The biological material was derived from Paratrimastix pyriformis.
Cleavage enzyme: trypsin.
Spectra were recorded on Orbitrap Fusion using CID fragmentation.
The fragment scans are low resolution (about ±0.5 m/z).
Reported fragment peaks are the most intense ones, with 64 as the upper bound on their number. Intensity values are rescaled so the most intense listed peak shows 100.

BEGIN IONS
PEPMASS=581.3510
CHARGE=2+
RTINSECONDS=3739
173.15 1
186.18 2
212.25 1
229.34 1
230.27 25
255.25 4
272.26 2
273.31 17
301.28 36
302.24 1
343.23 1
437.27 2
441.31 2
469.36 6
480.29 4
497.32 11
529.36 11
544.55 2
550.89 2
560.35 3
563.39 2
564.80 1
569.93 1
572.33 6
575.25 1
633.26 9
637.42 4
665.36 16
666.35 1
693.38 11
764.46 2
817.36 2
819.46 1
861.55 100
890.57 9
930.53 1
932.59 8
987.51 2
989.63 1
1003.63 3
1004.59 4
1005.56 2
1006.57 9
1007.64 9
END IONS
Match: (+229.16)-APAPVPGAPR (0.99)
Modified residues: a TMT 6/10/11-plex tag on the N-terminus; Precursor mass error: +0.5 ppm; Bond coverage: 6 of 9; Species: Paratrimastix pyriformis; Precursor neutral mass: 1160.687 Da
Fragment annotation:
| m/z | ion |
|---|---|
| 255.25 | y(2)-17 |
| 273.31 | a(1) |
| 301.28 | b(1) |
| 343.23 | y(3) |
| 441.31 | a(3) |
| 469.36 | b(3) |
| 480.29 | y(5)-17 |
| 497.32 | y(5) |
| 572.33 | p-18^2+ |
| 637.42 | a(5) |
| 665.36 | b(5) |
| 666.35 | b(5) isotope |
| 693.38 | y(7) |
| 861.55 | y(9) |
| 890.57 | b(8) |
| 987.51 | b(9) |